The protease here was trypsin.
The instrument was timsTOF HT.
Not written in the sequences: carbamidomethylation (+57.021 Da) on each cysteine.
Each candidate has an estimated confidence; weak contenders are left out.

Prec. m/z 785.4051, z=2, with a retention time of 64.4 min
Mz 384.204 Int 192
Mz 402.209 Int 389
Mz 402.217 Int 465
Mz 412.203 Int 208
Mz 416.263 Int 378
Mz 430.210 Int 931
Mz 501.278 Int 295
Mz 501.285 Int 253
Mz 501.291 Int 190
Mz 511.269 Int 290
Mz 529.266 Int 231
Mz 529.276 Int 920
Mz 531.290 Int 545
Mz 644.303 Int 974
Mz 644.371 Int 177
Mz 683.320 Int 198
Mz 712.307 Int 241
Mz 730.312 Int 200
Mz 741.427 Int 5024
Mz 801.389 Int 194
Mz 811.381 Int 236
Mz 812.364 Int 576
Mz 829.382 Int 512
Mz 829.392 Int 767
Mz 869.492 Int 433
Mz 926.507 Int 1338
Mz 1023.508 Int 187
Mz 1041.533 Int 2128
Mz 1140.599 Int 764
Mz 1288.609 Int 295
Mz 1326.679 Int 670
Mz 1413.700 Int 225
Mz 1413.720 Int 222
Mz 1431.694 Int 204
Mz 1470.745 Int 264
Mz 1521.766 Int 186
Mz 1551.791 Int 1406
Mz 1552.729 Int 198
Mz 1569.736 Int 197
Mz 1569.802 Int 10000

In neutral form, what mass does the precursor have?
1568.796 Da = 2 × (m/z − 1.00728).

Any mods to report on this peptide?
No, there is none to report.

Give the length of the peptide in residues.
Residues: 14.

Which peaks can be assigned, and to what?
416.26 (y3 +LQR) | 531.29 (y4 +D) | 644.37 (y5 +I) | 741.43 (y6 +P) | 869.49 (y7 +Q) | 926.51 (y8 +G) | 1041.53 (y9 +D) | 1140.60 (y10 +V) | 1326.68 (y11 +W) | 1413.72 (y12 +S) | 1470.75 (y13 +G) | 430.21 (b4) | 529.28 (b5 +V) | 644.30 (b6 +D) | 829.38 (b8 +GQ) | 1023.51 (y9-H2O) | 412.20 (b4-H2O) | 511.27 (b5-H2O) | 683.32 (b7-H2O) | 811.38 (b8-H2O) | 812.36 (b8-NH3) | 402.22 (a4) | 501.29 (a5) | 801.39 (a8) | 1569.80 (precursor)

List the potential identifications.
VGSWVDGQPIDLQR, near certain

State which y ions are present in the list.
y3, y4, y5, y6, y7, y8, y9, y10, y11, y12 and y13.

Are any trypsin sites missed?
No.

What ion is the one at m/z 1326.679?
The ion y11 gives the peak at m/z 1326.679; it corresponds to the last 11 residues (WVDGQPIDLQR), charge 1+.

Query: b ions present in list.
b4, b5, b6 and b8.